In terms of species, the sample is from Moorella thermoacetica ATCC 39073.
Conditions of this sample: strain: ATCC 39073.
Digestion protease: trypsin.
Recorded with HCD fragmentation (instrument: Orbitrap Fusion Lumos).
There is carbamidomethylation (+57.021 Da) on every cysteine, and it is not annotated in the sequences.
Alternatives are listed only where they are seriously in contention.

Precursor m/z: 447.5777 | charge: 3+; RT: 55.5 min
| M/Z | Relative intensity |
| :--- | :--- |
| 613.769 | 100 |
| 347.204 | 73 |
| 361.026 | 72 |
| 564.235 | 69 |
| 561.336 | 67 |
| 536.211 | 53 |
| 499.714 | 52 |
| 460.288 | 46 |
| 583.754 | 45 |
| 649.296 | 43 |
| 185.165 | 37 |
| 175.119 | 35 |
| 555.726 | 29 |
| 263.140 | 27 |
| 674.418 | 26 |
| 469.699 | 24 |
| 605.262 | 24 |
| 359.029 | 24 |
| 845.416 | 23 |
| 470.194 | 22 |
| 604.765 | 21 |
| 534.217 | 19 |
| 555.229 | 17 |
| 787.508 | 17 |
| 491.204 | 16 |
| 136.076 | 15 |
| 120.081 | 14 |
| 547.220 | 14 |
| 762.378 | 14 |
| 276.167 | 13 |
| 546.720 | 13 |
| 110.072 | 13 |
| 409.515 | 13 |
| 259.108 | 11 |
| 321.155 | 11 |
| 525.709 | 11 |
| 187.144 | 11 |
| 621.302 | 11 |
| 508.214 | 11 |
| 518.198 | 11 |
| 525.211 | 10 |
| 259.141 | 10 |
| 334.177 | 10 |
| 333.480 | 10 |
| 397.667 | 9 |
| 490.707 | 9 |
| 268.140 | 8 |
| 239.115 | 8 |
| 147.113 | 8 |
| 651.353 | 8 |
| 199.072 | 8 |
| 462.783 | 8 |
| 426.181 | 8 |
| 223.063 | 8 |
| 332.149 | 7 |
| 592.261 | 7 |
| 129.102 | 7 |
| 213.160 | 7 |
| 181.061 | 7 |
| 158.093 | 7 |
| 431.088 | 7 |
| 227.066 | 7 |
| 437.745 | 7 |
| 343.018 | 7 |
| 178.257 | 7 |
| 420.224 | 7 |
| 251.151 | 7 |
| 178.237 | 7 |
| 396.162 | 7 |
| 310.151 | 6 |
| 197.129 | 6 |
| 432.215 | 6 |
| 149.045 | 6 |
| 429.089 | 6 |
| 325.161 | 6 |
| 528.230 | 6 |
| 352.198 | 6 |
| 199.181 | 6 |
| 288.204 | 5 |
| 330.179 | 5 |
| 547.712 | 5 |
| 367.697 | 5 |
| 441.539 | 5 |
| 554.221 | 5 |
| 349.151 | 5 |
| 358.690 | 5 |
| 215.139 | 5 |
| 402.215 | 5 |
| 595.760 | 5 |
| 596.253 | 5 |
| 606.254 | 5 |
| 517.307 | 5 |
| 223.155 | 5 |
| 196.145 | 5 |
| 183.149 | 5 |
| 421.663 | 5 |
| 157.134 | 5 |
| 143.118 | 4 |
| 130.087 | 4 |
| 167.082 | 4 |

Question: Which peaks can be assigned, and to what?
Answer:
110.072: immonium H
158.093: y1-NH3
175.119: y1
227.066: b2-H2O
259.141: y2-NH3
276.167: y2
310.151: int(ATH)
330.179: y3-NH3
347.204: y3
352.198: int(THL)
432.215: b8-H2O 2+
460.288: y4
462.783: y8 2+
536.211: b5-H2O
554.221: b5
561.336: y5
649.296: b6-H2O
674.418: y6
762.378: b7-H2O
787.508: y7

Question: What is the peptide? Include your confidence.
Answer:
1) EDATHLITLATR - 99%

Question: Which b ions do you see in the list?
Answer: b5.